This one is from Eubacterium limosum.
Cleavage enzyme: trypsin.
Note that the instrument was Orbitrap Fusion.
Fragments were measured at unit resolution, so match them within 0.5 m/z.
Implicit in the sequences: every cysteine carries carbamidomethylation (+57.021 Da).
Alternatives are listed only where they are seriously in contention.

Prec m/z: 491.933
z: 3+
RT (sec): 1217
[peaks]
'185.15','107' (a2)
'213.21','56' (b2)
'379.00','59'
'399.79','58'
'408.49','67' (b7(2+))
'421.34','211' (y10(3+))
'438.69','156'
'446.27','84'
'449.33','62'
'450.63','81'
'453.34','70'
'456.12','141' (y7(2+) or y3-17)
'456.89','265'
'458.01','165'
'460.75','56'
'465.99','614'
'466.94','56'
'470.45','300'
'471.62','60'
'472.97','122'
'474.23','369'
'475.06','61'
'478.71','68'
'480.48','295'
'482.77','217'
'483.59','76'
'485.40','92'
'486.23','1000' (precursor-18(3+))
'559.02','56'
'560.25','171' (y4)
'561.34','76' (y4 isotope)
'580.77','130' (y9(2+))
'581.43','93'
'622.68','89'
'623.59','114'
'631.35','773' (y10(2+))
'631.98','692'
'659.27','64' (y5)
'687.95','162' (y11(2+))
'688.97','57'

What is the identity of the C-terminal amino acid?
Lysine, K.

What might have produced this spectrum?
* VLTHINHVSYYK 0.99

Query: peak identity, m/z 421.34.
Identity of m/z 421.34: y10(3+) - the last 10 residues (THINHVSYYK), charge 3+.